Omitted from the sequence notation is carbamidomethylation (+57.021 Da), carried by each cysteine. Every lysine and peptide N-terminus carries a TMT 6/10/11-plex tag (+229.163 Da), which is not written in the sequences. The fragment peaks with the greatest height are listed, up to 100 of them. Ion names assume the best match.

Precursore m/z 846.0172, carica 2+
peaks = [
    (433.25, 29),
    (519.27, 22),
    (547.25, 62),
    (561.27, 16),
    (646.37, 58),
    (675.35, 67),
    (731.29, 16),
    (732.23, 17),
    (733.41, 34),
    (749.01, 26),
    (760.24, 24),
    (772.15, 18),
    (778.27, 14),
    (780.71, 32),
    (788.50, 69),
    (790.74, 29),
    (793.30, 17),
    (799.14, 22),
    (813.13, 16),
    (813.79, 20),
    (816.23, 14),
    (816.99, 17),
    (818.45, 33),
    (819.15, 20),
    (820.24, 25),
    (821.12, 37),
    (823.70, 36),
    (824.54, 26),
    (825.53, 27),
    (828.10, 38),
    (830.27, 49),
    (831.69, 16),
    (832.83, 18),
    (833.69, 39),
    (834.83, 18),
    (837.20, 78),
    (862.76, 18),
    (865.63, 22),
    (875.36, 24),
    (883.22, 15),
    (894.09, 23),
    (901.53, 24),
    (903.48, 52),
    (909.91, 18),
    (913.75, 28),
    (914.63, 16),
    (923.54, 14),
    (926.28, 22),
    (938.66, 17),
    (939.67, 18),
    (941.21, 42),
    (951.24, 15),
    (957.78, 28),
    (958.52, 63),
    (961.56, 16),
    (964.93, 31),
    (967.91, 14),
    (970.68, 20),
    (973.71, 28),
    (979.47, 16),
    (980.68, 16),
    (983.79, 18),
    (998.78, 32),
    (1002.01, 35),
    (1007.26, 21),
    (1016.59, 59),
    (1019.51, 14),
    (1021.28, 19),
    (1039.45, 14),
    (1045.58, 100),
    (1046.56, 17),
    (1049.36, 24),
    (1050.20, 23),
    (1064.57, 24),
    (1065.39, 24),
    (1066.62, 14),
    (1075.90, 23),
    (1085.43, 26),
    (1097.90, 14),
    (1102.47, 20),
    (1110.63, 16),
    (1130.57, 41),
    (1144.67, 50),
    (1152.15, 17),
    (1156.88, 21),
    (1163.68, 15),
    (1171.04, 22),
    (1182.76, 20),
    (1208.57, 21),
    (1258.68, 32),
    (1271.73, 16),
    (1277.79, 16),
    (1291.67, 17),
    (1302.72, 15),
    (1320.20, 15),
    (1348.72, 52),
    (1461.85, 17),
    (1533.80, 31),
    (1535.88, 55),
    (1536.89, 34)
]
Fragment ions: 433.25 -> y2 +GK | 561.27 -> y3 +Q | 675.35 -> y4 +N | 788.50 -> y5 +I | 901.53 -> y6 +L | 958.52 -> y7 +G | 1045.58 -> y8 +S | 1144.67 -> y9 +V | 1291.67 -> y10 +F | 1348.72 -> y11 +G | 547.25 -> b3 +LGF | 646.37 -> b4 +V | 733.41 -> b5 +S | 903.48 -> b7 +GL | 1016.59 -> b8 +I | 1130.57 -> b9 +N | 1258.68 -> b10 +Q | 519.27 -> a3 | 837.20 -> p-H2O++ | 1046.56 -> y8 isotope
Sequence: LGFVSGLINQGK (secure)
Modified residues: only the fixed ones
Calculated mass: 1690.0183 Da
Mass error: +0.9 ppm
Intensity explained: 34%
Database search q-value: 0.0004
Protein match: V-type proton ATPase 116 kDa subunit a 2 (ATP6V0A2, Q9Y487)
Position in protein: 173-184
Residues whose order the peaks leave open: G11-K12

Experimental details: The origin of the sample is Homo sapiens. The proteins underwent trypsin digestion. Instrument = Orbitrap Fusion; fragmentation = CID. Fragment tolerance: 0.5 m/z.